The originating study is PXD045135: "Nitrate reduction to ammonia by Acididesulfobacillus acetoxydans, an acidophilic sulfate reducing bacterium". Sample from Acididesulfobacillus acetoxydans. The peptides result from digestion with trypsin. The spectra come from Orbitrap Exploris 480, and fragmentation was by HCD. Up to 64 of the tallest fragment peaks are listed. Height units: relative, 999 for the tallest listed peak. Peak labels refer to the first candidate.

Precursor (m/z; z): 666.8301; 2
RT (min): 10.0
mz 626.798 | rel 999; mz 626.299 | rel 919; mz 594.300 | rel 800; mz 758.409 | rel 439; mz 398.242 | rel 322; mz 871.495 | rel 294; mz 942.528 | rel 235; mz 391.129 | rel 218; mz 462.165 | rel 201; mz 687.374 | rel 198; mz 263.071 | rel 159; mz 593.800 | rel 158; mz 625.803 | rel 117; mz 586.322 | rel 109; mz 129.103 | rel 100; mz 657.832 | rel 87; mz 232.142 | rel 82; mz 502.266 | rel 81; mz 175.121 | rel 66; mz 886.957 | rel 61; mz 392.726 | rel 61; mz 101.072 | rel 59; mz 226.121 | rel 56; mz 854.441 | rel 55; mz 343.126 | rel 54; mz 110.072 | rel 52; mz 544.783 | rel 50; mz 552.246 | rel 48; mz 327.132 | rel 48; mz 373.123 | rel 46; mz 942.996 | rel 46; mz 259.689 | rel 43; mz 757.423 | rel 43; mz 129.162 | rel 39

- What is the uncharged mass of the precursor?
  Neutral mass = 2 × (m/z − 1.00728) = 1331.646 Da.

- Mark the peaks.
  101.072 imm. Q | 129.103 y1-H2O | 263.071 b2 | 327.132 b3-CH4SO | 373.123 b3-H2O | 391.129 b3 | 398.242 y4 | 462.165 b4 | 586.322 y6 | 657.832 prec-H2O²⁺ | 687.374 y7 | 758.409 y8 | 871.495 y9 | 942.528 y10

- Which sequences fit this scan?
  M[Oxidation]DQALATSTPGPK, probability 99%

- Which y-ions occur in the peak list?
  y4, y6, y7, y8, y9 and y10.

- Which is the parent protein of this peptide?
  Chromate transporter, chromate ion transporter (DEACI_0592, A0A8S0WYH8), residues 1 to 13.